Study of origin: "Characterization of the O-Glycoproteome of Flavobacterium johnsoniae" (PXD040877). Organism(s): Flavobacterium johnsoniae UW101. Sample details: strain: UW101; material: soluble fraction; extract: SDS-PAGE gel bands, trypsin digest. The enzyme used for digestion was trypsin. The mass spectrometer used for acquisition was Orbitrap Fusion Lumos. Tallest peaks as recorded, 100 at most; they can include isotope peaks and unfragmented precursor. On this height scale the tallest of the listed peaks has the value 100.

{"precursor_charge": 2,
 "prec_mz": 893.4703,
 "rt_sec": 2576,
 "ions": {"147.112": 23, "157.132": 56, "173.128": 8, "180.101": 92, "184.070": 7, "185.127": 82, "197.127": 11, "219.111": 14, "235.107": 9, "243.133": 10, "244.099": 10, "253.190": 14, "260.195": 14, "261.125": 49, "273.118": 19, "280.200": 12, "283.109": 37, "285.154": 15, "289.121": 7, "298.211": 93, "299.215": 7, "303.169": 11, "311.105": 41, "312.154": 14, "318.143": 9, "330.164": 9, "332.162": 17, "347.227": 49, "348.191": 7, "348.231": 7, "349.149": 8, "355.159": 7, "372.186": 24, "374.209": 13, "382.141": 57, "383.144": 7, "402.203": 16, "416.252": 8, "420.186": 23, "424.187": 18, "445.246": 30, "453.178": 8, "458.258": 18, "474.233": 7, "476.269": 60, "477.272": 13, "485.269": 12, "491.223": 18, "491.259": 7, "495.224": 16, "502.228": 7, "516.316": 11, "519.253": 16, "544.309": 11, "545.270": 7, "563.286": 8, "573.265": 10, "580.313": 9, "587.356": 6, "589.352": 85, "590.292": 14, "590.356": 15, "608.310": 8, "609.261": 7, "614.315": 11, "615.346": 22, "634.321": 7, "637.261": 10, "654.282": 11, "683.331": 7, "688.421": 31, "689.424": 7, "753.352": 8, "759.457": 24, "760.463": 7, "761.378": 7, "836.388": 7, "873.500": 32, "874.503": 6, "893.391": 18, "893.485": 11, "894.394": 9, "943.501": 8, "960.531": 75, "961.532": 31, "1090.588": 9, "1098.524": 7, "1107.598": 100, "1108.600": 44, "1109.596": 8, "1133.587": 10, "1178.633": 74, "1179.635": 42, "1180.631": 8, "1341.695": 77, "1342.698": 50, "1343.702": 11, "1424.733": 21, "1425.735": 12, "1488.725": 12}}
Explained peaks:
mz,ion
147.112,y1 +K
260.195,y2 +I
347.227,y3 +S
476.269,y4 +E
589.352,y5 +I
688.421,y6 +V
759.457,y7 +A
873.500,y8 +N
960.531,y9 +S
1107.598,y10 +F
1178.633,y11 +A
1341.695,y12 +Y
1488.725,y13 +M[Oxidation]
185.127,b2 +AL
298.211,b3 +L
445.246,b4 +M[Oxidation]
608.310,b5 +Y
1098.524,b10
458.258,y4-H2O
943.501,y9-NH3
1424.733,y13-CH4SO
280.200,b3-H2O
544.309,b5-CH4SO
590.292,b5-H2O
615.346,b6-CH4SO
1133.587,b11-CH4SO
157.132,a2
580.313,a5
219.111,int(AF)
235.107,int(YA)
243.133,int(IE)
261.125,int(LM[Oxidation])
273.118,int(SNA)
283.109,int(M[Oxidation]Y-CO)
285.154,int(NAV)
311.105,int(M[Oxidation]Y)
312.154,int(IES-H2O)
330.164,int(IES)
349.149,int(FSN)
372.186,int(SNAV)
374.209,int(LLM[Oxidation])
382.141,int(M[Oxidation]YA)
420.186,int(AFSN)
424.187,int(LM[Oxidation]Y)
495.224,int(LM[Oxidation]YA)
299.215,b3 isotope
348.231,y3 isotope
383.144,int(M[Oxidation]YA) isotope
477.272,y4 isotope
590.356,y5 isotope
689.424,y6 isotope
760.463,y7 isotope
874.503,y8 isotope
961.532,y9 isotope
1108.600,y10 isotope
1109.596,y10 2nd isotope
1179.635,y11 isotope
1180.631,y11 2nd isotope
1342.698,y12 isotope
1343.702,y12 2nd isotope
1425.735,y13-CH4SO isotope
Shortlist:
1. ALLM[Oxidation]YAFSNAVIESIK	high
Mods: oxidation on M4
Elemental formula: C82H132N18O24S
Mass error: -6.8 ppm
Backbone bonds with an ion: 14 of 15
Protein: FeS assembly protein SufD (Fjoh_1180, A5FKQ4)
Protein positions: 399-414
Neutral mass: 1784.926 Da
Residues the ladder does not order: A1-L2